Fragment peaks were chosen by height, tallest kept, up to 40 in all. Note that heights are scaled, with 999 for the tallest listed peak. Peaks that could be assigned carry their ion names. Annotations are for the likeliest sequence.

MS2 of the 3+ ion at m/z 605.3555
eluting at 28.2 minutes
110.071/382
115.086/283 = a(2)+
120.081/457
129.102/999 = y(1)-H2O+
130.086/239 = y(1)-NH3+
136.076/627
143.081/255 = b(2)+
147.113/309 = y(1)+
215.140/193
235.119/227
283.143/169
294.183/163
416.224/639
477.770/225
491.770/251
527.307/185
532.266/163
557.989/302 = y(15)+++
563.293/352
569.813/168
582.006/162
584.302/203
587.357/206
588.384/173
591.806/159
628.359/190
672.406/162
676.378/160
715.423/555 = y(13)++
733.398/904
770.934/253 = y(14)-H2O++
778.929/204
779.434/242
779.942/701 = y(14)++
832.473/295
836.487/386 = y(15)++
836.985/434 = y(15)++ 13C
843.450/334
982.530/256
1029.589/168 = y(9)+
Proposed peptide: AALESGKKAEQLLQSLK - 90%
Calculated mass: 1813.0309 Da | Share of listed intensity explained: 38% | Bonds covered: 5 of 16 | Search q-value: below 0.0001 | Protein match: DUF4398 domain-containing protein (Amuc_1904, B2UNK2) | Residues: 49-65 | Organism: Akkermansia muciniphila | Neutral mass: 1813.045 Da | Residues the ladder does not order: S5-K8, A9-L16

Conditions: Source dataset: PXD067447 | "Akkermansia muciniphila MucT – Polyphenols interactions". Source species: Akkermansia muciniphila ATCC BAA-835. Sample conditions: strain: MucT (ATCC BAA-835); material: cells; medium: basal medium; treatment: vehicle control; time: 21 h. Peptides were generated by digestion with trypsin. Instrument used: Orbitrap Exploris 480. Fragmentation used: HCD.